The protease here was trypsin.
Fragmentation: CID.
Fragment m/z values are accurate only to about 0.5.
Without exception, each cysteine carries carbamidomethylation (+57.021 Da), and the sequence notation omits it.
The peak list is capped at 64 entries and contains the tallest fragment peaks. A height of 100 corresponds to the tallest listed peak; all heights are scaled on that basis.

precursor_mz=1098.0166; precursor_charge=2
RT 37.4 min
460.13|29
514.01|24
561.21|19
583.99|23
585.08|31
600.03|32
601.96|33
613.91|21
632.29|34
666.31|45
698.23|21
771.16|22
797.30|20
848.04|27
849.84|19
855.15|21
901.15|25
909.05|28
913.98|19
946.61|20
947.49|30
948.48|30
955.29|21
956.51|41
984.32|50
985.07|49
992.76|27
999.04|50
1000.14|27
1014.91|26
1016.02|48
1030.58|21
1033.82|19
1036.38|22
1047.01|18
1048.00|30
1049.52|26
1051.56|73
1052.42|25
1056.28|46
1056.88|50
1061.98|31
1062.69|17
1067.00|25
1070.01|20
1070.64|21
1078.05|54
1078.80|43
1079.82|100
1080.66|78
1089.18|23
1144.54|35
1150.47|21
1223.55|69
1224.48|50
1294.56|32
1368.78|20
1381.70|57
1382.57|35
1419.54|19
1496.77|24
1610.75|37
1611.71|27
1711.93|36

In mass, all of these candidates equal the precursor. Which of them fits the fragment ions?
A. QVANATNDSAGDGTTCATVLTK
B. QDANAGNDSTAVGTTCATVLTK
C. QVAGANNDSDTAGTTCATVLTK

QVANATNDSAGDGTTCATVLTK, option A. Matches among the b and y ions: 17 for A, 8 for B and 10 for C.

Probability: 0.99
Peak assignments: {"y4": 460.13, "y5": 561.21, "y6": 632.29, "y10": 1051.56, "y11^2": 583.99, "y12": 1223.55, "y13": 1294.56, "y14": 1381.70, "y15": 1496.77, "y16": 1610.75, "y17": 1711.93, "y20^2": 984.32, "b6": 585.08, "b12": 1144.54, "b8-NH3": 797.30, "b10-NH3": 955.29, "parent-H2O^2": 1089.18, "y10 13C": 1052.42, "y12 13C": 1224.48, "y14 13C": 1382.57, "y16 13C": 1611.71}